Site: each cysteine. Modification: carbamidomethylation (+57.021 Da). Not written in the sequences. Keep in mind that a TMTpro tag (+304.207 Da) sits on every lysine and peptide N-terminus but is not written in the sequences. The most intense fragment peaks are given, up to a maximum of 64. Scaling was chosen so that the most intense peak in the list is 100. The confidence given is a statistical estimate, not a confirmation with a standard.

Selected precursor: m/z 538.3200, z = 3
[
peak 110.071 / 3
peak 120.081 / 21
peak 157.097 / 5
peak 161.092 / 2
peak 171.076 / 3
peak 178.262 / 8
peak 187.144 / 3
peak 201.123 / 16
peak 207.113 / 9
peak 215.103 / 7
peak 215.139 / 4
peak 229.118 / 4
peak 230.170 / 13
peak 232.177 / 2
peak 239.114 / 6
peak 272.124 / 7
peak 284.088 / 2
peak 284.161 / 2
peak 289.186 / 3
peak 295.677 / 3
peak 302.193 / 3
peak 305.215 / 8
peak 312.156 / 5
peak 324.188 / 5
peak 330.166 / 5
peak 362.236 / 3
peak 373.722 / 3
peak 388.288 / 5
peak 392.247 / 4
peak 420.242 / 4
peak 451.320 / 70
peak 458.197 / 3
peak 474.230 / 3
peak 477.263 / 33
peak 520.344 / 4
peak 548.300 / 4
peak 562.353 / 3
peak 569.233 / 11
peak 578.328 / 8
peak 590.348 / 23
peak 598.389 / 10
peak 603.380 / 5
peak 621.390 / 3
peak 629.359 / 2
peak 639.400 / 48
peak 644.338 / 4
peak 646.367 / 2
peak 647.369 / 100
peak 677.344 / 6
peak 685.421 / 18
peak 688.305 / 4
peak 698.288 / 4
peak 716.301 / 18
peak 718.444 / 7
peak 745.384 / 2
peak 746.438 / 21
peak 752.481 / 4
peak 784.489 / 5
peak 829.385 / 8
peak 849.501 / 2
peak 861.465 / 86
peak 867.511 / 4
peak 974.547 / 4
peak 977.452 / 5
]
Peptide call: GDLGVDLTSK [99%]
PTMs: only the fixed ones; Formula: C58[13C]14H123N13[15N]4O23; Precursor error: +3.3 ppm; Intensity explained: 68%; Cleavages seen: 8 of 9; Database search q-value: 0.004; Source protein: Electron transfer flavoprotein subunit beta (Etfb, Q9DCW4); Measured neutral mass: 1611.938 Da; Cleavage: one end was not made by the enzyme; Residues whose order the peaks leave open: T8-S9
Peak identities:
157.097 → int(GV)
187.144 → int(LT-CO)
201.123 → int(DL-CO)
215.103 → int(VD)
215.139 → int(LT)
229.118 → int(DL)
272.124 → int(GVD)
305.215 → whole tag
312.156 → int(DLT-H2O)
330.166 → int(DLT)
362.236 → b1
451.320 → y1
477.263 → b2
520.344 → y2-H2O
562.353 → a3
590.348 → b3
621.390 → y3-H2O
629.359 → b4-H2O
639.400 → y3
647.369 → b4
718.444 → a5
746.438 → b5
752.481 → y4
849.501 → y5-H2O
861.465 → b6
867.511 → y5
974.547 → b7

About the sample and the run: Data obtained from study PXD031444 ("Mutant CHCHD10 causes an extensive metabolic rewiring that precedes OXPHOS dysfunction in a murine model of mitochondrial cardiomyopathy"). The sample is from Mus musculus. The digestion used trypsin. Acquisition details: instrument Orbitrap Fusion Lumos, fragmentation HCD.